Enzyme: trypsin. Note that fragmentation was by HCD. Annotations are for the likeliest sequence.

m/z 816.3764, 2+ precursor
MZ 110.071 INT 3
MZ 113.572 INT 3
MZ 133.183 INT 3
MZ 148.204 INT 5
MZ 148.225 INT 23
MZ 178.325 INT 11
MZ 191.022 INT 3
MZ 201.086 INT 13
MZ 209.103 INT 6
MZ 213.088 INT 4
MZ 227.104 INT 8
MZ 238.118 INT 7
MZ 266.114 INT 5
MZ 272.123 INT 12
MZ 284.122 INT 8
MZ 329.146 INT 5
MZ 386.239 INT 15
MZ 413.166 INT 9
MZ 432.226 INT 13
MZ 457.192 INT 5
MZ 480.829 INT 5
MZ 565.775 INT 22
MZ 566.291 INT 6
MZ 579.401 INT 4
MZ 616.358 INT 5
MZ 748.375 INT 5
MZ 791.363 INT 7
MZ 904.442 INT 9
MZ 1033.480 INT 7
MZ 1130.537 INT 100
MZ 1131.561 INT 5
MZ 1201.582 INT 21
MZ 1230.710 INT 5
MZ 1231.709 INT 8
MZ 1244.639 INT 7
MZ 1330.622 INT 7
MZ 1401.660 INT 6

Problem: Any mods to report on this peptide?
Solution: None.

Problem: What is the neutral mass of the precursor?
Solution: (m/z − 1.00728) × 2 = 1630.738 Da.

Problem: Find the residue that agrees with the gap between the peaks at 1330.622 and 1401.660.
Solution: Observed difference: 71.038. Matching residue: alanine (A). Residue mass: 71.037.

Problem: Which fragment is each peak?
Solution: [(432.226, "y4"), (791.363, "y7"), (904.442, "y8"), (1033.480, "y9"), (1130.537, "y10"), (565.775, "y10(2+)"), (1201.582, "y11"), (1330.622, "y12"), (1401.660, "y13"), (213.088, "b2-H2O"), (284.122, "b3-H2O"), (413.166, "b4-H2O"), (201.086, "int(AE)"), (227.104, "int(PE)"), (272.123, "int(AEA)")]

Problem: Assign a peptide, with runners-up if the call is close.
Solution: ETAEAPELETEGPMK
P(correct): 0.99

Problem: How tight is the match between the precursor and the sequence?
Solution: Calculation gives m/z 816.3771, hence an error of -0.8 ppm.

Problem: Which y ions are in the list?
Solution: y4, y7, y8, y9, y10, y11, y12 and y13.

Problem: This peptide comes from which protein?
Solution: BY PROTMAP: gi|342320357|gb|EGU12298.1| Proteophosphoglycan 5 [Rhodotorula glutinis ATCC 204091] (FGENESH: predicted gene_18.66, A0A0K3CPJ8, Rhodotorula toruloides), residues 1728 to 1742; number of other genes with the same peptide: 1.

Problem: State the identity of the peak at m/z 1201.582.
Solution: What appears at m/z 1201.582 is y11, namely the last 11 residues (APELETEGPMK), charge 1+.